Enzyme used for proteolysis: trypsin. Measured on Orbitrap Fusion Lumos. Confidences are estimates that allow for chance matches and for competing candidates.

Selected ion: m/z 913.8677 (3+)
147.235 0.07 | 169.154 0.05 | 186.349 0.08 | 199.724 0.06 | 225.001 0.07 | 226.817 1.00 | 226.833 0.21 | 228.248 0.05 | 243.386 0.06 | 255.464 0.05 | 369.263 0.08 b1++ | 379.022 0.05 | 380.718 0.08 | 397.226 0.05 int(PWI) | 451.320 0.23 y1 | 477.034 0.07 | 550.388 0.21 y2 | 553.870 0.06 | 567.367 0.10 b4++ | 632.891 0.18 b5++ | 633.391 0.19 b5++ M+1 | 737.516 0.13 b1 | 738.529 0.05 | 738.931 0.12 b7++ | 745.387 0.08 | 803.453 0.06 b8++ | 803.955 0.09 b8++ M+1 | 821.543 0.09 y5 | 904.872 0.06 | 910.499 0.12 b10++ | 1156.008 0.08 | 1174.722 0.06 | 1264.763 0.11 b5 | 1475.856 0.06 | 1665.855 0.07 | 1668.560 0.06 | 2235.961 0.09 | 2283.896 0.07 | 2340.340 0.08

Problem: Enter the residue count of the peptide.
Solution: Number of residues: 16.

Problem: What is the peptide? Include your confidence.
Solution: [+304.2071]-K[+304.2071]PWIMPDEVDVATVVK[+304.2071]
Match confidence: 0.99

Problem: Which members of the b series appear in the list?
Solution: b1, b4, b5, b7, b8 and b10.

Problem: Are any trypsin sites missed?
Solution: No missed sites.